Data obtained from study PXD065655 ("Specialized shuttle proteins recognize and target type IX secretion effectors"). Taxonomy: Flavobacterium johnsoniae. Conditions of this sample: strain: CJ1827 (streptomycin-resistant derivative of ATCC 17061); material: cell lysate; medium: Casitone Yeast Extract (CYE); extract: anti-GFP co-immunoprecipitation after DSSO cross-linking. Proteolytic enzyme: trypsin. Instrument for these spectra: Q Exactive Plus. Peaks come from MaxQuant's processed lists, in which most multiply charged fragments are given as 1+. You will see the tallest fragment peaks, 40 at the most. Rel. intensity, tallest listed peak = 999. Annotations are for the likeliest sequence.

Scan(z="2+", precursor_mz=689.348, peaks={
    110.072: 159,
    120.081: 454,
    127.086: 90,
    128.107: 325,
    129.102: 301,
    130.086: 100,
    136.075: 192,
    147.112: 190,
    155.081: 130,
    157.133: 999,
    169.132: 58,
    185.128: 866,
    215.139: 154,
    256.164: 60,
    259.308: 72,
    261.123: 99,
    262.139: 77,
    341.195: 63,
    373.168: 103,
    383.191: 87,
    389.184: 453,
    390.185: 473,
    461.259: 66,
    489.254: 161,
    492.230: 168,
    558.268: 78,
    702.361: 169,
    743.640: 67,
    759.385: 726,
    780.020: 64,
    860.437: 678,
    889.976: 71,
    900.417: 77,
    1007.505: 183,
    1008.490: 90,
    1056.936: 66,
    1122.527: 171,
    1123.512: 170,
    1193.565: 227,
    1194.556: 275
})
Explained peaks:
a2: 157.13
b2: 185.13
y7: 759.39
y8: 860.44
F immonium: 120.08
y1-H2O: 129.10
y11: 1193.57
y1: 147.11
y9: 1007.51
y10: 1122.53
y6: 702.36
y4: 492.23
int LT: 215.14
int GP: 155.08
y3-H2O: 373.17
y1-NH3: 130.09
int GP-CO: 127.09
y2: 262.14
b3: 256.16
Best hit: ALADFTGPLTEDK
Reliability: 0.99
Molecular formula: C61H96N14O22
Calculated monoisotopic mass: 1376.6824 Da
Intensity explained: 65%
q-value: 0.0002
Observed mass: 1376.681 Da
Order not shown by the fragments: A1-L2, P8-L9, T10-E11